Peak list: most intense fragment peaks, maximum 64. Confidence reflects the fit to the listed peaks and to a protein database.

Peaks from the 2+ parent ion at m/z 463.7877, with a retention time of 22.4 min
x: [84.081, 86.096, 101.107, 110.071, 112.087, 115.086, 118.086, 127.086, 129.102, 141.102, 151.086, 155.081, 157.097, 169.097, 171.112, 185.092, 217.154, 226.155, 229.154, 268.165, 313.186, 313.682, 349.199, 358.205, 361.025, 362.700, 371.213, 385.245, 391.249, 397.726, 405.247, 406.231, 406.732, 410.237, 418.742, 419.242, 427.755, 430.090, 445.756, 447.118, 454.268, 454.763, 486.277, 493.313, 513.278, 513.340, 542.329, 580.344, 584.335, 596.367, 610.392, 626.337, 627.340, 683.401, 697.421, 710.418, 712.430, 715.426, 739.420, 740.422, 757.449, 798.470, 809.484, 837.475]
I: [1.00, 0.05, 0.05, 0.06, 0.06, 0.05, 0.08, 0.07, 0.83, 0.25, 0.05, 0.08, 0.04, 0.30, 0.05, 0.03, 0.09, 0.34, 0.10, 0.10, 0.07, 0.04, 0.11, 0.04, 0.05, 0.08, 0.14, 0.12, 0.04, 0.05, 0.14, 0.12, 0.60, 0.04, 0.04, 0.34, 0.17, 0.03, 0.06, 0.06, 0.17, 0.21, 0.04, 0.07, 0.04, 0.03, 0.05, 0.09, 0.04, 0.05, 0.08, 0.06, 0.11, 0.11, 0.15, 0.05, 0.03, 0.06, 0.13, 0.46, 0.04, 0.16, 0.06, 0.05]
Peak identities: imm K-NH3 84.081, y8+ 798.470, y7+ 697.421, b8++ 405.247, y4+ 385.245, y2+ 217.154, y1+ 118.086, y6+ 610.392, b8+ 809.484, b7+ 710.418, b5+ 542.329, a1+ 101.107, y5+ 513.340
Proposed sequence: KTSPKPAVV
P(correct): 90%
Other candidates: none in contention
Mass error: +1.3 ppm
Explained intensity: 25%
Bond coverage: 7 of 8
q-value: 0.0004
From protein: Methionine--tRNA ligase, cytoplasmic (MARS1, P56192)
Residues: 823-831
Species: Homo sapiens

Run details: The sample is from Homo sapiens. Conditions of this sample: run type: fraction series; strain: SK-N-MC expressing HLA-A*02:01; material: cells; health: Ewing sarcoma; treatment: interferon gamma; dose: 100 IU/mL; time: 24 h; extract: HLA class I peptides (bb7.2 immunoprecipitation); fraction: 10. No protease digestion was performed before the peptides were measured. Spectra were recorded on Orbitrap Fusion using HCD fragmentation.